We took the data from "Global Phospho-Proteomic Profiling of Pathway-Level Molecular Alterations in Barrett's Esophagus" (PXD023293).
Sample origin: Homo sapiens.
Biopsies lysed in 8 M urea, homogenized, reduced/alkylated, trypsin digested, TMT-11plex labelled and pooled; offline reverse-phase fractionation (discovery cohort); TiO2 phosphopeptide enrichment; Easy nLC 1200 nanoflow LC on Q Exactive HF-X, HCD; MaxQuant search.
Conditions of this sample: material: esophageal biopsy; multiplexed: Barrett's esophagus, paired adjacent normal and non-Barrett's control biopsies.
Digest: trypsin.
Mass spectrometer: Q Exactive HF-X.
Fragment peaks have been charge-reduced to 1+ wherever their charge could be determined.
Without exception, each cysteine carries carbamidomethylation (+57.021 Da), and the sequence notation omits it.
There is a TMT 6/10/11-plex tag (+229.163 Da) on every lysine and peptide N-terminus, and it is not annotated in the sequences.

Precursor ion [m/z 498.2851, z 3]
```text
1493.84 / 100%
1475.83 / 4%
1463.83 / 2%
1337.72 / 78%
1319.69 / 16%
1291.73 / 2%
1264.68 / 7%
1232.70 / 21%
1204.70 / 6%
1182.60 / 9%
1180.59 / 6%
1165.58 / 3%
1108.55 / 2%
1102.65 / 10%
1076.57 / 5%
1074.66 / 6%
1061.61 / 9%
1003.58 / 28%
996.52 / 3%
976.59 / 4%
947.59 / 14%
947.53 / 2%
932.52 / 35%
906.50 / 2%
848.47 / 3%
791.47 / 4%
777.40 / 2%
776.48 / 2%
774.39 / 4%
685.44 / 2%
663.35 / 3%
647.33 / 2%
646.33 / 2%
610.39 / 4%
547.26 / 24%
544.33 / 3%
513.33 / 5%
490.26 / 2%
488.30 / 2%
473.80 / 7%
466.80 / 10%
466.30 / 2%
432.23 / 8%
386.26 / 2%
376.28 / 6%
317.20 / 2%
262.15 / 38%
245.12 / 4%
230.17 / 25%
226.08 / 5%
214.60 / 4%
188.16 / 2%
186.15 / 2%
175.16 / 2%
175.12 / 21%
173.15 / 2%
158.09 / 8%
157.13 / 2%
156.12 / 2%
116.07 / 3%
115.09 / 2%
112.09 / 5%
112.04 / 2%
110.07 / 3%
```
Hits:
- SDDVKVESR (high)
Mods: only the fixed ones; Monoisotopic mass: 1491.8299 Da; Error: +2.4 ppm; Share of listed intensity explained: 33%; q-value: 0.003; From protein: Collagen alpha-3(VI) chain (COL6A3, P12111); Species: Homo sapiens; Measured neutral mass: 1491.833 Da; Peptide ends: one end was not made by the enzyme; Residues whose order the peaks leave open: none
Interpreted peaks:
```text
1493.84 / 100% ?
1475.83 / 4% ?
1463.83 / 2% ?
1337.72 / 78% ?
1319.69 / 16% ?
1291.73 / 2% ?
1264.68 / 7% ?
1232.70 / 21% ?
1204.70 / 6% ?
1182.60 / 9% ?
1180.59 / 6% ?
1165.58 / 3% ?
1108.55 / 2% ?
1102.65 / 10% b6
1076.57 / 5% ?
1074.66 / 6% a6
1061.61 / 9% y7
1003.58 / 28% b5
996.52 / 3% ?
976.59 / 4% ?
947.59 / 14% ?
947.53 / 2% ?
932.52 / 35% ?
906.50 / 2% ?
848.47 / 3% ?
791.47 / 4% ?
777.40 / 2% ?
776.48 / 2% ?
774.39 / 4% ?
685.44 / 2% int(VKVE)
663.35 / 3% ?
647.33 / 2% ?
646.33 / 2% b4
610.39 / 4% ?
547.26 / 24% b3
544.33 / 3% ?
513.33 / 5% ?
490.26 / 2% y4
488.30 / 2% ?
473.80 / 7% y6²⁺
466.80 / 10% ?
466.30 / 2% ?
432.23 / 8% b2
386.26 / 2% ?
376.28 / 6% ?
317.20 / 2% b1
262.15 / 38% y2
245.12 / 4% y2-NH3
230.17 / 25% whole tag
226.08 / 5% ?
214.60 / 4% ?
188.16 / 2% ?
186.15 / 2% ?
175.16 / 2% ?
175.12 / 21% y1
173.15 / 2% ?
158.09 / 8% y1-NH3
157.13 / 2% ?
156.12 / 2% ?
116.07 / 3% ?
115.09 / 2% ?
112.09 / 5% imm(R-NH3)
112.04 / 2% ?
110.07 / 3% ?
```